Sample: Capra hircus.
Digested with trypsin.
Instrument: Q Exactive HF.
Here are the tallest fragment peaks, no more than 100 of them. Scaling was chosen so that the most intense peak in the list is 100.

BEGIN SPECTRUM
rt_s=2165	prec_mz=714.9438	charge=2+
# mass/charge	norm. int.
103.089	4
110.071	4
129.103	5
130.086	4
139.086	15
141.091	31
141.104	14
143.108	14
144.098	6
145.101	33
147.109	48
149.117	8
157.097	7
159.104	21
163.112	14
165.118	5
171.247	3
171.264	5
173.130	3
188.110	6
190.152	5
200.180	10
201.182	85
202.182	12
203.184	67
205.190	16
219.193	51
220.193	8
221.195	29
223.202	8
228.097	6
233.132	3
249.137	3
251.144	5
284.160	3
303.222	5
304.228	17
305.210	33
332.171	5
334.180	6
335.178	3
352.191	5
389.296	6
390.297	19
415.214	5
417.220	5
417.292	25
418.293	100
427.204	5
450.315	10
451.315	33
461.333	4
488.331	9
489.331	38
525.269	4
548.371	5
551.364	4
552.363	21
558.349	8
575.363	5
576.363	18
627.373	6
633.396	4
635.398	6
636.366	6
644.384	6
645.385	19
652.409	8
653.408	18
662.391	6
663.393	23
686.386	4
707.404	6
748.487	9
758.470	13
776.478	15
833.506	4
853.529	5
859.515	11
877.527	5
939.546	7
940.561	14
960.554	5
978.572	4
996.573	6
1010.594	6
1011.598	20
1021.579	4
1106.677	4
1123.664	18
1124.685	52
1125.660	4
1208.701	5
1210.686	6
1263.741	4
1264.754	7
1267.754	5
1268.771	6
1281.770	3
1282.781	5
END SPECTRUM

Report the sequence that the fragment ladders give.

At charge 2+, a precursor m/z of 714.9438 gives a neutral mass of 1427.873 Da.

Reading from the C-terminal end, the y series starts at water plus a proton (19.018):
y1 451.315: +432.297 = K(+304.21)
y2 552.363: +101.048 = T
y3 653.408: +101.045 = T
y5 853.529: +200.121 = tentatively L/I + S, or T + V, order unknown
y6 940.561: +87.032 = S
y7 1011.598: +71.037 = A
What is left from the last y ion to MH+: 417.28 = L/I with the terminal +304.21

The b-ion series, read from the N-terminus, with a start of 1.007 (one proton):
b1 418.293: +417.286 = L/I with the terminal +304.21
b2 489.331: +71.038 = A
b3 576.363: +87.032 = S
b4 663.393: +87.030 = S
b5 776.478: +113.085 = L/I
b6 877.527: +101.049 = T
b7 978.572: +101.045 = T
Step from the final b ion to the whole peptide (MH+ - H2O): 432.30 = K(+304.21)

The peptide in the match is (itraq8)-LASSLTTK(itraq8), at 1427.881 Da by calculation. Caveat: nothing in these steps tells L from I.

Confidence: 0.99
Peak labels:
ion	m/z
b1	418.29
b2	489.33
intact tag	305.21
y1	451.32
b4	663.39
y2	552.36
y7	1011.60
b4-H2O	645.39
a1	390.30
y3	653.41
b3	576.36
b5	776.48
y6	940.56
b5-H2O	758.47
b6-H2O	859.52
y4-H2O	748.49
b3-H2O	558.35
y3-H2O	635.40
y5	853.53
a3	548.37
b7-H2O	960.55
b6	877.53
b7	978.57
a2	461.33